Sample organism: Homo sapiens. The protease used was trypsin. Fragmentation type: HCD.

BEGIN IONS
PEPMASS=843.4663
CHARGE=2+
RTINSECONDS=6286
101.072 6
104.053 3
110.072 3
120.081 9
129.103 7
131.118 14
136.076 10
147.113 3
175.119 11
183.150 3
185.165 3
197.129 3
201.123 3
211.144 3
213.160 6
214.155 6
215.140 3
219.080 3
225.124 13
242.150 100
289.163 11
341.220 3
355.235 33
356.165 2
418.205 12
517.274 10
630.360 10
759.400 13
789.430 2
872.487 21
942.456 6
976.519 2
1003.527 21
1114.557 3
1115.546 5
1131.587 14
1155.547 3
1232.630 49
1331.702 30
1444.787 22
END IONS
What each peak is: 175.119 [y1], 289.163 [y2], 418.205 [y3], 517.274 [y4], 630.360 [y5], 759.400 [y6], 872.487 [y7], 1003.527 [y8], 1131.587 [y9], 1232.630 [y10], 1331.702 [y11], 1444.787 [y12], 242.150 [b2], 355.235 [b3], 1114.557 [y9-NH3], 225.124 [b2-NH3], 214.155 [a2], 185.165 [internal-IV-CO], 201.123 [internal-VT], 213.160 [internal-IV], 341.220 [internal-QIV], 101.072 [Imm-Q], 104.053 [Imm-M]
Interpretation: IQIVTQMLELVENR, probability 99%
Mods: none
Chemical formula: C73H128N20O23S
Calculated monoisotopic mass: 1684.9182 Da
Precursor error: -0.1 ppm
Matched intensity: 83%
Source protein: Inhibitor of growth protein 2 (ING2, Q9H160)
Position in protein: 101-114
Taxon: Homo sapiens
Order not shown by the fragments: I1-Q2